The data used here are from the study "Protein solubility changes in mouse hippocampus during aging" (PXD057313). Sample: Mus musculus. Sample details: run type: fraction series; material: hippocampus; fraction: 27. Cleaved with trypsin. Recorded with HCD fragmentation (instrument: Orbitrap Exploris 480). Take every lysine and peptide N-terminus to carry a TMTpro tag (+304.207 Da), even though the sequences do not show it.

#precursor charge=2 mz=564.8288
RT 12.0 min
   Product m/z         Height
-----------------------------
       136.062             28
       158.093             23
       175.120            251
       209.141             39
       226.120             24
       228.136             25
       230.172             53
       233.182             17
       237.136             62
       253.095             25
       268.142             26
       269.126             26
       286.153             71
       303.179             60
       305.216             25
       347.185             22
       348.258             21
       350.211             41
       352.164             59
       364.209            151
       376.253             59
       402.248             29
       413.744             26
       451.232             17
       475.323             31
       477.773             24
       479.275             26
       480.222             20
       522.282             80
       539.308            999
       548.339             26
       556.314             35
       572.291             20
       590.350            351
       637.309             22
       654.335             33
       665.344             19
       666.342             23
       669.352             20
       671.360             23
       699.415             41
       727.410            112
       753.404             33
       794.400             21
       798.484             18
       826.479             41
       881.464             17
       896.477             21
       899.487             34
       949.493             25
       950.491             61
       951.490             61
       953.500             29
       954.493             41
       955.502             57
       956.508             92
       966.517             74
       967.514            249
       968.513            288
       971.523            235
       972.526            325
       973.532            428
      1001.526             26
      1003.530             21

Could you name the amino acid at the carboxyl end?
Arginine, R.

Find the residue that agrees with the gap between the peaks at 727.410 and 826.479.
Between the peaks lies a gap of 99.069, matching valine (V), for which the residue mass is 99.068.

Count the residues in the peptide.
7 amino acid residues.

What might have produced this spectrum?
#1 AVDHVQR 0.99

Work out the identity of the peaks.
175.120 [y1] | 303.179 [y2] | 402.248 [y3] | 539.308 [y4] | 654.335 [y5] | 753.404 [y6] | 376.253 [b1] | 475.323 [b2] | 590.350 [b3] | 727.410 [b4] | 364.209 [b4^2+] | 826.479 [b5] | 413.744 [b5^2+] | 477.773 [b6^2+] | 158.093 [y1-17] | 286.153 [y2-17] | 522.282 [y4-17] | 637.309 [y5-17] | 348.258 [a1] | 699.415 [a4] | 798.484 [a5] | 556.314 [precursor-17^2+] | 209.141 [HV-28 internal] | 228.136 [VQ internal] | 237.136 [HV internal] | 253.095 [DH internal] | 352.164 [VDH internal] | 451.232 [VDHV internal] | 480.222 [DHVQ internal] | 305.216 [cleaved tag]

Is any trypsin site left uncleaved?
Missed sites: 0.